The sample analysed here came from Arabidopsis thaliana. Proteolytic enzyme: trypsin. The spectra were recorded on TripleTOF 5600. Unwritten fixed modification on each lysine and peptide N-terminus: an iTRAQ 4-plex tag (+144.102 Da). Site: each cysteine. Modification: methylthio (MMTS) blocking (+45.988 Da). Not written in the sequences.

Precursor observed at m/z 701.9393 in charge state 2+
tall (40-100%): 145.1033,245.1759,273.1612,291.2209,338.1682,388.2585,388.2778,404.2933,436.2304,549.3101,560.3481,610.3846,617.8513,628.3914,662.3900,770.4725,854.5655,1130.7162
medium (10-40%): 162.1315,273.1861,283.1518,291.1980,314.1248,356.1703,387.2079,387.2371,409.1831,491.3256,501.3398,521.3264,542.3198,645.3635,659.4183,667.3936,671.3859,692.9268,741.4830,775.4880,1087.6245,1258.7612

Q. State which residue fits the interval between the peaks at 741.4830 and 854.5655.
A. Difference 113.0825, in line with leucine or isoleucine (L/I) (residue mass 113.0841).

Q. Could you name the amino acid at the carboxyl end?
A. K, that is, lysine.

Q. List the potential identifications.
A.
#1 QYILLHSLK (0.99)

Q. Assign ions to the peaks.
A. 549.3101 is b3; 436.2304 is b2; 628.3914 is y4; 662.3900 is b4; 404.2933 is y2; 1130.7162 is y8; 854.5655 is y6; 610.3846 is y4-18; 245.1759 is a1; 491.3256 is y3; 741.4830 is y5; 521.3264 is a3; 775.4880 is b5; 645.3635 is b4-17; 692.9268 is parent-18^2+

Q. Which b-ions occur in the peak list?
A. b2, b3, b4 and b5.

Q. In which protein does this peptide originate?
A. Cullin-associated NEDD8-dissociated protein 1 (CAND1, Q8L5Y6), residues 903 to 911 (not unique: other genes encoding it, 4).

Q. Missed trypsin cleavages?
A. No missed cleavages.

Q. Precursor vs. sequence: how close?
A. We calculate m/z 701.9367, so the error is +3.8 ppm.